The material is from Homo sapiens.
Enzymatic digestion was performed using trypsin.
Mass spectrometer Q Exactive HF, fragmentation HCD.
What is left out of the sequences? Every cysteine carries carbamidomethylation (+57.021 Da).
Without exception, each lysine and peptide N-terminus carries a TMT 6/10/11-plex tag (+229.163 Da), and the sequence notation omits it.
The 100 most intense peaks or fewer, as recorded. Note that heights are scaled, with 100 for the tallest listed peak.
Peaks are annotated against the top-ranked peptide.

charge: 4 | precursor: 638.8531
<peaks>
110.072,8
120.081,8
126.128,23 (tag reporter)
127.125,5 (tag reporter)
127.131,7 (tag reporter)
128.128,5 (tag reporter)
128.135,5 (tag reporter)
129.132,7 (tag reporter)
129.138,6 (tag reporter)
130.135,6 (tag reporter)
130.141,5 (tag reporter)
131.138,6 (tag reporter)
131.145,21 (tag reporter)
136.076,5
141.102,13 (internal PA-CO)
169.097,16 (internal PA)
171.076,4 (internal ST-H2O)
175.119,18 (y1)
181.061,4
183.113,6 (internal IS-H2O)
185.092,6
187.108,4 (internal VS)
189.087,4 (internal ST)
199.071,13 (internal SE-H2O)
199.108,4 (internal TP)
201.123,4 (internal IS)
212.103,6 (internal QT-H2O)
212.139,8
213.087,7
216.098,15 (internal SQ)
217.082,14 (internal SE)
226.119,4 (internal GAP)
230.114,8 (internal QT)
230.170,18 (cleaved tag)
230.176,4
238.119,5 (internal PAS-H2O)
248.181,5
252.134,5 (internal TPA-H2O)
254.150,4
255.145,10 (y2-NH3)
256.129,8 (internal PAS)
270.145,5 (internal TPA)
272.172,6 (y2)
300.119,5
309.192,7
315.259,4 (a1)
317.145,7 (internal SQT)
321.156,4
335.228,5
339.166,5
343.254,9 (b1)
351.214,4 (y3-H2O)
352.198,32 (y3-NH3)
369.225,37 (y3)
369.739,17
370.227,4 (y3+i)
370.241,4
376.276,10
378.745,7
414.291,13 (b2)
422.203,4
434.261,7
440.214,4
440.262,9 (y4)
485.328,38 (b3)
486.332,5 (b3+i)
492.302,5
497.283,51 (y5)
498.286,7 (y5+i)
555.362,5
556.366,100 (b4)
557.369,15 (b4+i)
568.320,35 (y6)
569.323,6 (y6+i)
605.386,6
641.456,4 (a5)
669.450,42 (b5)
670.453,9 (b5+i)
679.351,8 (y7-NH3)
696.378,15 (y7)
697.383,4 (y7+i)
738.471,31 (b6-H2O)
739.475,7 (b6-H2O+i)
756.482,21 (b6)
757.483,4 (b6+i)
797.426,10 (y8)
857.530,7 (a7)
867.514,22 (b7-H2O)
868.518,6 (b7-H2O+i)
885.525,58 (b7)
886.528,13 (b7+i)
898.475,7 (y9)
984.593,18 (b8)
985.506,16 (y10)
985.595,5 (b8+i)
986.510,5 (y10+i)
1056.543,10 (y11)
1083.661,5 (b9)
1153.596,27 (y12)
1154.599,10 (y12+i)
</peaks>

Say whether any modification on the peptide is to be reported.
No reportable modification.

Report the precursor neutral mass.
First m/z − 1.00728, then × 4: 2551.383 Da.

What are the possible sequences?
#1 LAAAISEVVSQTPASTTQAGAPPR (99%)